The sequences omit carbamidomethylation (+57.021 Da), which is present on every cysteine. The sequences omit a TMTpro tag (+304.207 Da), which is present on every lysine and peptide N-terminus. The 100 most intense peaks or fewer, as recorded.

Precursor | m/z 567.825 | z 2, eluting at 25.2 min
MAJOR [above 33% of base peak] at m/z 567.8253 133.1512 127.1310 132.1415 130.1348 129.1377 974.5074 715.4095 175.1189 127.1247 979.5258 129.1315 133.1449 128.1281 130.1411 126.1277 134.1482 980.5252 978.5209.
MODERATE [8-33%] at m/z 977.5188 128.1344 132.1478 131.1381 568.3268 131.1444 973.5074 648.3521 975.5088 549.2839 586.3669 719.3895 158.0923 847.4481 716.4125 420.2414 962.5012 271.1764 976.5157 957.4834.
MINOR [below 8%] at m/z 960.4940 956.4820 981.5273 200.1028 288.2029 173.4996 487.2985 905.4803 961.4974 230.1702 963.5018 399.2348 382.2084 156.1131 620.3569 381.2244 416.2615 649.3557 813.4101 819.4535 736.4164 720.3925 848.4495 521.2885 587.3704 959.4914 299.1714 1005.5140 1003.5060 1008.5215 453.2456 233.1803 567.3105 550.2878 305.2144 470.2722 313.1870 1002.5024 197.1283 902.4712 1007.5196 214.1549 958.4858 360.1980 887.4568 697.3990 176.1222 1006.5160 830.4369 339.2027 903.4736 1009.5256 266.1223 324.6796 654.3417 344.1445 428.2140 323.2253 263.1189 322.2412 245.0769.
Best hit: DEVAQLR - high, 99%
Modifications: only the fixed ones
Formula: C42[13C]7H84N12[15N]2O16
Calculated monoisotopic mass: 1133.6365 Da
Neutral mass: 1133.635 Da
Matched peaks:
| m/z | ion |
|---|---|
| 175.12 | y1 +R |
| 288.20 | y2 +L |
| 416.26 | y3 +Q |
| 487.30 | y4 +A |
| 586.37 | y5 +V |
| 715.41 | y6 +E |
| 420.24 | b1 +D |
| 549.28 | b2 +E |
| 648.35 | b3 +V |
| 719.39 | b4 +A |
| 847.45 | b5 +Q |
| 158.09 | y1-NH3 |
| 271.18 | y2-NH3 |
| 399.23 | y3-NH3 |
| 470.27 | y4-NH3 |
| 697.40 | y6-H2O |
| 521.29 | a2 |
| 620.36 | a3 |
| 819.45 | a5 |
| 567.83 | parent++ |
| 200.10 | internal AQ |
| 299.17 | internal VAQ |
| 313.19 | internal AQL |
| 428.21 | internal EVAQ |
| 305.21 | intact tag |
| 126.13 | reporter |
| 127.12 | reporter |
| 127.13 | reporter |
| 128.13 | reporter |
| 128.13 | reporter |
| 129.13 | reporter |
| 129.14 | reporter |
| 130.13 | reporter |
| 130.14 | reporter |
| 131.14 | reporter |
| 131.14 | reporter |
| 132.14 | reporter |
| 132.15 | reporter |
| 133.14 | reporter |
| 133.15 | reporter |
| 134.15 | reporter |
| 176.12 | y1 M+1 |
| 550.29 | b2 M+1 |
| 568.33 | parent++ M+1 |
| 587.37 | y5 M+1 |
| 649.36 | b3 M+1 |
| 716.41 | y6 M+1 |
| 720.39 | b4 M+1 |
| 848.45 | b5 M+1 |

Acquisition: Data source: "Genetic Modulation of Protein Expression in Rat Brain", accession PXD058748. organism=Rattus norvegicus. Conditions of this sample: material: whole brain. Proteins were proteolysed with trypsin. Acquisition details: instrument Orbitrap Fusion, fragmentation HCD.